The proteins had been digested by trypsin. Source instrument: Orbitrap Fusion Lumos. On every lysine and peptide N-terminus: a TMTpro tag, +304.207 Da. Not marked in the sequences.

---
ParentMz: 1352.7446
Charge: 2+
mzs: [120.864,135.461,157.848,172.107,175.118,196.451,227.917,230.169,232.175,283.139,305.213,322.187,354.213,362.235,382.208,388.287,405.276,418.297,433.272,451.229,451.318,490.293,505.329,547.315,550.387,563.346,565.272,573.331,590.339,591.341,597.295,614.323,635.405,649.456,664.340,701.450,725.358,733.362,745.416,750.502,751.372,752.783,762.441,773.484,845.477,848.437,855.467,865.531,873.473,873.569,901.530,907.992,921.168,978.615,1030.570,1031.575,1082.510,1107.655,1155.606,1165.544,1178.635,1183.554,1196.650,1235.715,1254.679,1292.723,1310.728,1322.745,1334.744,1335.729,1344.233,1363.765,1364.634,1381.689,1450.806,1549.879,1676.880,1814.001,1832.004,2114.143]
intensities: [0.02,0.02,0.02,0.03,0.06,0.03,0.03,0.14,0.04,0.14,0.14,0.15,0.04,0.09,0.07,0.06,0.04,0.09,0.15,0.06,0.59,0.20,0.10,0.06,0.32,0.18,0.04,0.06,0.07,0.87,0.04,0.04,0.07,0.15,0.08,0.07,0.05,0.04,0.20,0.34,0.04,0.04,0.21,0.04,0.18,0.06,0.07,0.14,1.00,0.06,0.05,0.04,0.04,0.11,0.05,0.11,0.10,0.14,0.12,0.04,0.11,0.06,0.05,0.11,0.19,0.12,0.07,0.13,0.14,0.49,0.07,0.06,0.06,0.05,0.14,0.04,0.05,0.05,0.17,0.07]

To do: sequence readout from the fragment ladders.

With m/z 1352.7446 and charge 2+, the precursor has a neutral mass of 2703.475 Da.

y ions read from the C-terminal end; the starting point is water plus a proton (19.018):
y1 451.318: +432.300 = K(+304.21)
y2 550.387: +99.069 = V
y3 649.456: +99.069 = V
y4 750.502: +101.046 = T
y5 865.531: +115.029 = D
y6 978.615: +113.084 = L/I
y7 1107.655: +129.040 = E
y8 1235.715: +128.060 = Q
y9 1363.765: +128.050 = Q
y10 1450.806: +87.041 = S
y11 1549.879: +99.073 = V
y ion 1832.004: +282.125 = a gap (residues unknown)
y ion 2114.143: +282.139 = a gap (residues unknown)
Subtracting the last y ion from MH+: 590.34 = a gap (residues unknown)

b ladder, read from the N-terminal end, beginning with a proton (1.007):
b1 362.235: +361.228 = G with the terminal +304.21
b2 433.272: +71.037 = A
b3 490.293: +57.021 = G
b4 591.341: +101.048 = T
b6 745.416: +154.075 = a gap, perhaps G + P
b7 873.473: +128.057 = Q
b ion 1155.606: +282.133 = a gap (residues unknown)
b ion 1254.679: +99.073 = V

That gives GAGT<gap 154.075>Q<gap 282.133>VSQQELDTVVK; these steps do not settle the rest. L is written for L/I.

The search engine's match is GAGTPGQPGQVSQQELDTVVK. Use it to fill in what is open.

- PG: calculated 154.074, observed 154.075
- PGQ: calculated 282.133, observed 282.133
The whole peptide comes to 2703.469 Da, against 2703.475 measured.

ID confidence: 0.99
Assignments: 283.139 (PGQ internal); 305.213 (whole tag); 362.235 (b1); 382.208 (PGQV internal); 405.276 (a2); 433.272 (b2); 451.318 (y1); 490.293 (b3); 550.387 (y2); 563.346 (a4); 565.272 (PGQPGQ internal); 573.331 (b4-H2O); 591.341 (b4); 597.295 (PGQVSQ internal); 649.456 (y3); 745.416 (b6); 750.502 (y4); 845.477 (a7); 855.467 (b7-H2O); 865.531 (y5); 873.473 (b7); 907.992 (y14-NH3^2); 978.615 (y6); 1107.655 (y7); 1155.606 (b10); 1235.715 (y8); 1254.679 (b11); 1344.233 (precursor-NH3^2); 1363.765 (y9); 1450.806 (y10); 1549.879 (y11); 1814.001 (y14-H2O); 1832.004 (y14); 2114.143 (y17)